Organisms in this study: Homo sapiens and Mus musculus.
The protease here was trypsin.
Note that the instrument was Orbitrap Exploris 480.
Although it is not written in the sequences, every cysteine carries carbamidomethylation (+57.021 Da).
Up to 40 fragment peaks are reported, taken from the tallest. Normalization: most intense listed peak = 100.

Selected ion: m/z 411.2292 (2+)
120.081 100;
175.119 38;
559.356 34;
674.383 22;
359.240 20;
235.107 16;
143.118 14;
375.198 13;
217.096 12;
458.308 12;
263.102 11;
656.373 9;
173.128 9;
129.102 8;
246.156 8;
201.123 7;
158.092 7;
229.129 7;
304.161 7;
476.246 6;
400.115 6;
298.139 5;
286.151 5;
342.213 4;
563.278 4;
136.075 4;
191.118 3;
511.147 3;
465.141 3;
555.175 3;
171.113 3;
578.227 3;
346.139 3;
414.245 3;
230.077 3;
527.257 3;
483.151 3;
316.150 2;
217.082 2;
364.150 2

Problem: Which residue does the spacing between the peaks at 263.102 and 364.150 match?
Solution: The two peaks differ by 101.048; this matches threonine (T), residue mass 101.048.

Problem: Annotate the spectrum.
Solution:
y1	175.119
y2	246.156
y3	359.240
y4	458.308
y5	559.356
y6	674.383
b2	263.102
b3	364.150
y1-NH3	158.092
y2-NH3	229.129
y3-NH3	342.213
y6-H2O	656.373
b3-H2O	346.139
a2	235.107
internal-TV-CO	173.128
internal-TV	201.123
internal-DT	217.082
internal-DTV-H2O	298.139
internal-DTV	316.150
imm(F)	120.081

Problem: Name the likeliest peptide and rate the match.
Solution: FDTVIAR - confident, 99%

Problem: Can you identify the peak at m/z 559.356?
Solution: Ion y5 is the peak at m/z 559.356: the last 5 residues (TVIAR), charge 1+.

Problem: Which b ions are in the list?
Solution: b2 and b3.